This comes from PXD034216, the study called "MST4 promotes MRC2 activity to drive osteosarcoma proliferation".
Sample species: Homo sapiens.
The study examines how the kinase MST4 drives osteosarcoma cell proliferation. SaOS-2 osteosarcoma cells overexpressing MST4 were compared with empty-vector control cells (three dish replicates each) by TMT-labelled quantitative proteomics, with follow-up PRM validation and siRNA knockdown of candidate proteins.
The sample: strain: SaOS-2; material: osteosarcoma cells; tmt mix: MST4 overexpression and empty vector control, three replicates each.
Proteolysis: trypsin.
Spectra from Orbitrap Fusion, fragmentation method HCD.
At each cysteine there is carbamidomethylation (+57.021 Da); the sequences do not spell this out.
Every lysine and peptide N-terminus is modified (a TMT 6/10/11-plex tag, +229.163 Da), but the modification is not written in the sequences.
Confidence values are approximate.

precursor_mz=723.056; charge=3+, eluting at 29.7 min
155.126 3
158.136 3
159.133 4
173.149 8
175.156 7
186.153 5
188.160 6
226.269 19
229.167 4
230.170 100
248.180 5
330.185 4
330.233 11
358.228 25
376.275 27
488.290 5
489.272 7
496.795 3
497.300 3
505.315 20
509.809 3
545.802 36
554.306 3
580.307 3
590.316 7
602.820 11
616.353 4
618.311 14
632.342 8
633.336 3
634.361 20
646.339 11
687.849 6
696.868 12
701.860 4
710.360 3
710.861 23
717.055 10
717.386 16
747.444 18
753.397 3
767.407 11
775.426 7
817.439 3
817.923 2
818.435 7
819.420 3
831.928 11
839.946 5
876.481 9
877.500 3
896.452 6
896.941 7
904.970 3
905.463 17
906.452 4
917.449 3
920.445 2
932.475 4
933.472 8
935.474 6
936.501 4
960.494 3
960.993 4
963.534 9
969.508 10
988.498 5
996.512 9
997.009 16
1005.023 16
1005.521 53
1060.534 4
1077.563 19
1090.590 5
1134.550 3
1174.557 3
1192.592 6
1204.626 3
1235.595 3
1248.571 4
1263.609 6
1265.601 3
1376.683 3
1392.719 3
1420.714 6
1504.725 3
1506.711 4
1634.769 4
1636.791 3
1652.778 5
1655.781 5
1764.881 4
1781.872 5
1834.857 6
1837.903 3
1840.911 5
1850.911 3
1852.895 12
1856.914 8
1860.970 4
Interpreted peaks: 376.275 y1 +K, 505.315 y2 +E, 634.361 y3 +E, 747.444 y4 +L, 876.481 y5 +E, 963.534 y6 +S, 1077.563 y7 +N, 1192.592 y8 +D, 775.426 y9(2+) +K, 839.946 y10(2+) +E, 905.463 y11(2+) +M, 358.228 b1 +Q, 489.272 b2 +M, 618.311 b3 +E, 488.290 b4(2+) +K, 1090.590 b5 +D, 545.802 b5(2+), 1204.626 b6 +N, 602.820 b6(2+), 646.339 b7(2+) +S, 1420.714 b8 +E, 710.861 b8(2+), 767.407 b9(2+) +L, 831.928 b10(2+) +E, 896.452 b11(2+) +E, 616.353 y3-18, 1060.534 y7-17, 896.941 y11-17(2+), 701.860 b8-18(2+), 330.233 a1, 590.316 a3, 1392.719 a8, 717.055 prec-18(3+), 717.386 prec-17(3+), 230.170 tag ion
Peptide: QMEKDNSELEEK
P(correct): 99%
Modified residues: only the fixed ones
Matched intensity: 56%
Bonds covered: 11 of 11
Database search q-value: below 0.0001
Source protein: DNA repair protein RAD50 (RAD50, Q92878)
Organism: Homo sapiens
Measured neutral mass: 2166.146 Da
Residues the ladder does not order: none